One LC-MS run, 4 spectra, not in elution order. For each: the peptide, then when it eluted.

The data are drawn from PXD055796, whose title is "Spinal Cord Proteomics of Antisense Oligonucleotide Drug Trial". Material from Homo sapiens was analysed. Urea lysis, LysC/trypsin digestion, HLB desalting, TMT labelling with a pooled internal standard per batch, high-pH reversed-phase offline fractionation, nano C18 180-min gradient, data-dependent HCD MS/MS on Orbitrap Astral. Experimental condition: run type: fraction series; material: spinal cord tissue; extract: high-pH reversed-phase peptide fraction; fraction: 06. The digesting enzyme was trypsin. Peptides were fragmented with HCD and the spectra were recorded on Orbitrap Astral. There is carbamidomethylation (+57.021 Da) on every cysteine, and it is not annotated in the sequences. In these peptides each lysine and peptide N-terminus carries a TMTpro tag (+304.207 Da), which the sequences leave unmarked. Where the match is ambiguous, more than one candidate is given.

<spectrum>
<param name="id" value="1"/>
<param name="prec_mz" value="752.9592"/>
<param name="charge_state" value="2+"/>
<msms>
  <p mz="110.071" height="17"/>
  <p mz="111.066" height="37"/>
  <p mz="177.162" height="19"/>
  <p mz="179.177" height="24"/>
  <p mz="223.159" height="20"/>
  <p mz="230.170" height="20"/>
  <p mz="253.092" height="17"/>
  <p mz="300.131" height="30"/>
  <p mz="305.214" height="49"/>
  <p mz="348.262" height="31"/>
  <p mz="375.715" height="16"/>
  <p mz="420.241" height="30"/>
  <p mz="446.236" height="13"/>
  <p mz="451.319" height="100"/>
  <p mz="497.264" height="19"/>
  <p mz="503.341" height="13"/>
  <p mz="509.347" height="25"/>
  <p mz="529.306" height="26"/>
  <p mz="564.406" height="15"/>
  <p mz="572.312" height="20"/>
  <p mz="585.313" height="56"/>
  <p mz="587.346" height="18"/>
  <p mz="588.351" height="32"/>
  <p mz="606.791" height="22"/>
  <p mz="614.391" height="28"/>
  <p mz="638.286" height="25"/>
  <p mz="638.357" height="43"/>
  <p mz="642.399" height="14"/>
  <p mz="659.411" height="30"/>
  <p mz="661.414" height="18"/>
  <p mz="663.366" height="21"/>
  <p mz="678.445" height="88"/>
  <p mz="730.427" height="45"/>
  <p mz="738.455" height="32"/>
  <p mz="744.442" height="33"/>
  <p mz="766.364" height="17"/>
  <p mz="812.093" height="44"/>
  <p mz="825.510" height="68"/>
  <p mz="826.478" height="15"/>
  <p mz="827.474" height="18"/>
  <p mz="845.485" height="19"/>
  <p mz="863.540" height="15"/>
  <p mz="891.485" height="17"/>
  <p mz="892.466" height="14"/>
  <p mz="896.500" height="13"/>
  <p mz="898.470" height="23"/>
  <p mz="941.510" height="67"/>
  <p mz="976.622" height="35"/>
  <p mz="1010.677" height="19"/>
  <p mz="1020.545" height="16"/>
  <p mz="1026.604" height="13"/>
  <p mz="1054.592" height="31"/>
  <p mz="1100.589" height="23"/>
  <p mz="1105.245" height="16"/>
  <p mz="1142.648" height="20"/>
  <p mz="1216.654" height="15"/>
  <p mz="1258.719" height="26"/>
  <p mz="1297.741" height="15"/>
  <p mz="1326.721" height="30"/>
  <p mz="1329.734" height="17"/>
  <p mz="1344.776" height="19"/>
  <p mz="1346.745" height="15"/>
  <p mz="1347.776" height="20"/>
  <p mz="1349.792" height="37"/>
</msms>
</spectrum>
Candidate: SHLNANIK, 0.95
Ions assigned: {"y1": 451.319, "y3": 678.445, "b6": 941.510, "whole tag": 305.214, "y6": 976.622, "precursor-17^2": 744.442, "b7": 1054.592, "int NAN": 300.131, "a3": 614.391, "b2": 529.306, "y3-17": 661.414, "b5": 827.474, "imm H": 110.071, "y2": 564.406, "y5": 863.540, "b3": 642.399, "a7": 1026.604}
Eluted at 2.0 min

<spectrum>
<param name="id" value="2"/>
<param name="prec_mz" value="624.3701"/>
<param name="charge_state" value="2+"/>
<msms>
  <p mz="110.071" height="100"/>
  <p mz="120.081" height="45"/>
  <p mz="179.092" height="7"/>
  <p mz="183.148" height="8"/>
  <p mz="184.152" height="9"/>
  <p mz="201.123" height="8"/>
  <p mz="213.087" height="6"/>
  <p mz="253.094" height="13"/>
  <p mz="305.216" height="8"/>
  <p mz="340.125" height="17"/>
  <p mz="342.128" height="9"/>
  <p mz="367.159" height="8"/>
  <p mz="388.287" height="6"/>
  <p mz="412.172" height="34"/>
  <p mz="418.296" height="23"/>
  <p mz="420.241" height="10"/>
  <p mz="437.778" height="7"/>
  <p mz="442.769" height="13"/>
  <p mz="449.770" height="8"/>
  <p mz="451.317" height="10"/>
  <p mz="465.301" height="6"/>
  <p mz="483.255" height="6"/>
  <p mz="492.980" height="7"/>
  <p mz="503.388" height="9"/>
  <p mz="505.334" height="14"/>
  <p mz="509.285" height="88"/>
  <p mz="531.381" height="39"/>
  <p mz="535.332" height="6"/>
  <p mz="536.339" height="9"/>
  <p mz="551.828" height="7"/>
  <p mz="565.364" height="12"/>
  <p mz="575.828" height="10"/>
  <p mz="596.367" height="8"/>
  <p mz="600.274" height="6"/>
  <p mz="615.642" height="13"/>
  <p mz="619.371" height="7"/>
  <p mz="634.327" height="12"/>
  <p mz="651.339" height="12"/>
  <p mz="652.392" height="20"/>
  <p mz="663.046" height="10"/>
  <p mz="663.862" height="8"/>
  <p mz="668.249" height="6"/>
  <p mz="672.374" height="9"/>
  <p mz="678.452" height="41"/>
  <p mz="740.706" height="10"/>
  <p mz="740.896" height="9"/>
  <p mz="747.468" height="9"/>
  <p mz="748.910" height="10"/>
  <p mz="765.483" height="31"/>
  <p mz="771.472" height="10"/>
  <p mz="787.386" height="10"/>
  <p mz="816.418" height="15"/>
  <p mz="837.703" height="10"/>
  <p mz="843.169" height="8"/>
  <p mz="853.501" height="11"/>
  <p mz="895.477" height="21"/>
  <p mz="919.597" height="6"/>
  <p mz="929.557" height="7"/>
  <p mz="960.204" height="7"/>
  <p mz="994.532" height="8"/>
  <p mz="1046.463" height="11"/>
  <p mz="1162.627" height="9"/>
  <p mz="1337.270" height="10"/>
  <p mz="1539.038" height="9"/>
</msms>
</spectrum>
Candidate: LLFSHDLV, 0.95
Ions assigned: {"imm H": 110.071, "b6^2": 509.285, "imm F": 120.081, "b3": 678.452, "b2": 531.381, "b4": 765.483, "b1": 418.296, "int SHD": 340.125, "int HD": 253.094, "b5-18^2": 442.769, "a2": 503.388, "b4-18": 747.468, "whole tag": 305.216, "y4": 483.255}
Eluted at 11.4 min

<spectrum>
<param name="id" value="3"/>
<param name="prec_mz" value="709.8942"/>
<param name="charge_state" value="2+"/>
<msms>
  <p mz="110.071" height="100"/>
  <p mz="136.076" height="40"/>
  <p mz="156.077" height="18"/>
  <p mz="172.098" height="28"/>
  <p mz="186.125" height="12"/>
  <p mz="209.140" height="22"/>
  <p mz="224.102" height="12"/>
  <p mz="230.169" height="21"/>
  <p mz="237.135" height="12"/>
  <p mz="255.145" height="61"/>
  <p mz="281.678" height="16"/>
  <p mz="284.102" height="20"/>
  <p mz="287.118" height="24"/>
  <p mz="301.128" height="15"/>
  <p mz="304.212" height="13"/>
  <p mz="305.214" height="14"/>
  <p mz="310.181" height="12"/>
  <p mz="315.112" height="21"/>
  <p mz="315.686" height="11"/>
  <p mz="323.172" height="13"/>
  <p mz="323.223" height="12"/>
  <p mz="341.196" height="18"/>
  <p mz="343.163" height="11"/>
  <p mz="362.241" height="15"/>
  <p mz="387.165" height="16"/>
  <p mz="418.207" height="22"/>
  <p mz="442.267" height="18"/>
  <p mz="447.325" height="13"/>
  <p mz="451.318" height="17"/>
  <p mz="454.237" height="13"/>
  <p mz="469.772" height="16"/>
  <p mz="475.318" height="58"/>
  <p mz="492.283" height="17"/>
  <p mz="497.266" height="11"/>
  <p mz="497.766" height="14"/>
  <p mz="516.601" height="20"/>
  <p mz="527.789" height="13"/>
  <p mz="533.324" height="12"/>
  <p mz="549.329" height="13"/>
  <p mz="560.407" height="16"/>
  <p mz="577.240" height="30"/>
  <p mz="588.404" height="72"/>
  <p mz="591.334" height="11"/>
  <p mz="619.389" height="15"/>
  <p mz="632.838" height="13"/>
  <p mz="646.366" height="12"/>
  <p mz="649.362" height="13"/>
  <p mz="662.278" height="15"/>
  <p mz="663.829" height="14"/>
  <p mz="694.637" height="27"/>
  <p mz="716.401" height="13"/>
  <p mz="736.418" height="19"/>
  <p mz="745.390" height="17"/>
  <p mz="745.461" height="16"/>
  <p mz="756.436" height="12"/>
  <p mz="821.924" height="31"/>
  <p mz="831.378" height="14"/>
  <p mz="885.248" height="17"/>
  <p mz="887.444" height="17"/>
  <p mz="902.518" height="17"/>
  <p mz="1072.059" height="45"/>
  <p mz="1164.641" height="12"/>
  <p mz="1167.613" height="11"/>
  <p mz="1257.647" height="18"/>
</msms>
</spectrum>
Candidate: GLLPGCVYHV, 0.99
Ions assigned: {"imm H": 110.071, "b3": 588.404, "y2": 255.145, "b2": 475.318, "imm Y": 136.076, "y3": 418.207, "int PGC": 315.112, "b6": 902.518, "a3": 560.407, "b1": 362.241, "y7": 831.378, "whole tag": 305.214, "a2": 447.325, "y2-18": 237.135, "b8": 1164.641}
Eluted at 8.8 min

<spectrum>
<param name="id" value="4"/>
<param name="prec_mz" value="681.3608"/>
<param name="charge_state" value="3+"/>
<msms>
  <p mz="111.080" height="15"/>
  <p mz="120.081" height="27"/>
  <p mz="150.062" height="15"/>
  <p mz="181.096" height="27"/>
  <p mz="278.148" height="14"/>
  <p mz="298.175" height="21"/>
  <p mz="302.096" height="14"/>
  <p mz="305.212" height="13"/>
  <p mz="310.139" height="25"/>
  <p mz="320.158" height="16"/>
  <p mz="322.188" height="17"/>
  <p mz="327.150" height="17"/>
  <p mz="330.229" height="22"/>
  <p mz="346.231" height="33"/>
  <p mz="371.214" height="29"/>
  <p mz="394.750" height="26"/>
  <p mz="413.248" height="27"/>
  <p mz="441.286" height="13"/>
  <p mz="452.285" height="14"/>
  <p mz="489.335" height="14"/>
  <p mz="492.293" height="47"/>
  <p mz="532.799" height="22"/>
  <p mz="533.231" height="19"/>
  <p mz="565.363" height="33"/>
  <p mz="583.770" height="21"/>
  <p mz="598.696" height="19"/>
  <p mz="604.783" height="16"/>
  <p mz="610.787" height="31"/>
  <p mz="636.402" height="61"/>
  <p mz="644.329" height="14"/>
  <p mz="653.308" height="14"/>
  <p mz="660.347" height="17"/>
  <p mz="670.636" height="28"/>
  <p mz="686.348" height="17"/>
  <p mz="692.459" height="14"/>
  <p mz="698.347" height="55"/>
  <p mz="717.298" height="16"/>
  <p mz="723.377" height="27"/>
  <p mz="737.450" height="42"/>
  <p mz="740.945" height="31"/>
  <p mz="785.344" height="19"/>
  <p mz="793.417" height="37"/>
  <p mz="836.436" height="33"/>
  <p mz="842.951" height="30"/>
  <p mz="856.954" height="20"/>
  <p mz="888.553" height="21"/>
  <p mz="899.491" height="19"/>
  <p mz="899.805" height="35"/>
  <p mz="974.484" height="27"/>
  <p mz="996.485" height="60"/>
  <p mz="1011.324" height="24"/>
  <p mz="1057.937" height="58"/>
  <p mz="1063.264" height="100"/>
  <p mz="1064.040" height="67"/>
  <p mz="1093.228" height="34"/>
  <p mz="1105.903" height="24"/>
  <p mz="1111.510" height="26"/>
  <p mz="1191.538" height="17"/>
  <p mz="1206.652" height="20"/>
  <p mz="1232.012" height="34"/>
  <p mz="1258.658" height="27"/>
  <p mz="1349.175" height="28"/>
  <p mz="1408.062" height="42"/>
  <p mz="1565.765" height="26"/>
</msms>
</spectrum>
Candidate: FLATPPN[+0.9840]GNFADAVFR, 0.98
Ions assigned: {"b3": 636.402, "y9": 996.485, "y4": 492.293, "b4": 737.450, "b2": 565.363, "imm F": 120.081, "y10": 1111.510, "int PPN[+0.9840]": 310.139, "y11-17": 1191.538, "y6-18": 660.347, "y2": 322.188, "y11^2": 604.783, "y12^2": 653.308, "b1": 452.285, "whole tag": 305.212}
Eluted at 13.8 min